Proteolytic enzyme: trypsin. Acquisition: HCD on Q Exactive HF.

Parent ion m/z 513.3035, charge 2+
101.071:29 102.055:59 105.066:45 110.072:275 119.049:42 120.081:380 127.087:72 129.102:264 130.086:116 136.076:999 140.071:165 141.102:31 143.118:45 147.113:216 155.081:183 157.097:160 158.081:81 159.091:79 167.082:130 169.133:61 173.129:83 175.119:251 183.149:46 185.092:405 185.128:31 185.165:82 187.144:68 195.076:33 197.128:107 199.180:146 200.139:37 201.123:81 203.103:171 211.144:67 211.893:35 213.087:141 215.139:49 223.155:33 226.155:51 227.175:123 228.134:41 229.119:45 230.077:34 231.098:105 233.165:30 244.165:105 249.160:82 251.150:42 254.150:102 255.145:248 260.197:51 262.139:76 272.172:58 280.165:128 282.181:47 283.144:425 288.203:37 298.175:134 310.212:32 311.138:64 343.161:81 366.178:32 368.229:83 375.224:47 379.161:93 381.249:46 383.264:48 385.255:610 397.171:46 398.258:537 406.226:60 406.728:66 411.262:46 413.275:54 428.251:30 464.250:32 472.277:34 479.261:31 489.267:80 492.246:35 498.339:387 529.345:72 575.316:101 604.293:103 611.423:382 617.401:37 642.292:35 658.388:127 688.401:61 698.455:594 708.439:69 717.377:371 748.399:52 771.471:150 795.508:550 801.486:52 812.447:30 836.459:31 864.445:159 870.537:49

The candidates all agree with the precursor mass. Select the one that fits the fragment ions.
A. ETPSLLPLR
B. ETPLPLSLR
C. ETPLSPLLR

A, which is ETPSLLPLR. In terms of matched b and y ions, the counts are 9 for A, 6 for B and 7 for C.

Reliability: 99%
Ions assigned: y_1 at 175.12; y_2 at 288.20; y_3 at 385.26; y_4 at 498.34; y_5 at 611.42; y_6 at 698.46; y_7 at 795.51; y_7^2+ at 398.26; b_2 at 231.10; y_3-NH3 at 368.23; b_2-H2O at 213.09; b_4-H2O at 397.17; a_1 at 102.06; a_2 at 203.10; internal PSL-H2O at 280.17; internal PSL at 298.18; internal PSLL at 411.26
Likely interfering peptide: YFLDNLDK [z=2] - y_1 at 147.11; y_2 at 262.14; b_2 at 311.14; y_3 at 375.22; y_4 at 489.27; y_5 at 604.29; y_6 at 717.38; y_7 at 864.45